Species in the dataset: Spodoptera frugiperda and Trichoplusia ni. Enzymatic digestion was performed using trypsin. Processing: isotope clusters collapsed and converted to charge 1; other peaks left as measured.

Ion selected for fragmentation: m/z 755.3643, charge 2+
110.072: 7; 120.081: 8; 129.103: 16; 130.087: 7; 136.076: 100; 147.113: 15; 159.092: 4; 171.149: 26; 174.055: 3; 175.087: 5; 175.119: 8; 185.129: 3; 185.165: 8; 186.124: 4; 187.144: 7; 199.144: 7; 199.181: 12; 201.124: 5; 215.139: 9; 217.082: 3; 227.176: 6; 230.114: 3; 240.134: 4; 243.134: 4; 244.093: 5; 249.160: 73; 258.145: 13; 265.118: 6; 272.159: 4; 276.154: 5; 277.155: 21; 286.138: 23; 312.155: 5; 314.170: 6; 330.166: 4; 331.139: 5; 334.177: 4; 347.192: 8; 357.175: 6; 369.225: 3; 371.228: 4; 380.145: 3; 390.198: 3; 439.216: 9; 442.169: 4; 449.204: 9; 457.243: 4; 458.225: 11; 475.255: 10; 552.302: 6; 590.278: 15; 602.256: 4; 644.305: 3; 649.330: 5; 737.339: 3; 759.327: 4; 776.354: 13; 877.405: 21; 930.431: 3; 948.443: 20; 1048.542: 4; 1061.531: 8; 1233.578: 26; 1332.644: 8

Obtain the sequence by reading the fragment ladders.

At charge 2+, a precursor m/z of 755.3643 gives a neutral mass of 1508.714 Da.

y series, read from the C-terminus, beginning at water plus a proton (19.018):
y1 147.113: +128.095 = K
y2 276.154: +129.041 = E
y3 347.192: +71.038 = A
y4 475.255: +128.063 = Q
y5 590.278: +115.023 = D
y6 776.354: +186.076 = W
y7 877.405: +101.051 = T
y8 948.443: +71.038 = A
y9 1061.531: +113.088 = L/I
y11 1233.578: +172.047 = a gap (could be D + G, in either order)
Spacing between the final y ion and MH+: 276.14 = a gap (could be L/I + Y, in either order)

b series | from N-terminus | start H+ (1.007):
b2 277.155: +276.148 = a gap (could be L/I + Y, in either order)
b3 334.177: +57.022 = G
b4 449.204: +115.027 = D

From these steps alone: [276.148]GDLATWDQAEK. L = Leu or Ile.

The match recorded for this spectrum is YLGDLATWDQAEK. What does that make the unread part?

YL accounts for the 276.148 gap (calc. 276.147).
Its calculated mass is 1508.715 Da, and the precursor gives 1508.714.

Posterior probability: 0.99
Fragment ions: {"Imm-Y": 136.076, "a_2": 249.160, "y_11": 1233.578, "internal LGD": 286.138, "y_7": 877.405, "b_2": 277.155, "y_8": 948.443, "y_1-H2O": 129.103, "y_5": 590.278, "y_1": 147.113, "y_2-H2O": 258.145, "y_6": 776.354, "y_4-NH3": 458.225, "y_4": 475.255, "b_4": 449.204, "y_3": 347.192, "y_9": 1061.531, "y_1-NH3": 130.087, "internal GDLA": 357.175, "internal DQ": 244.093, "y_2": 276.154, "y_6-NH3": 759.327, "y_3-NH3": 330.166, "Imm-W": 159.092, "b_3": 334.177, "y_4-H2O": 457.243, "internal LA": 185.129, "y_8-H2O": 930.431}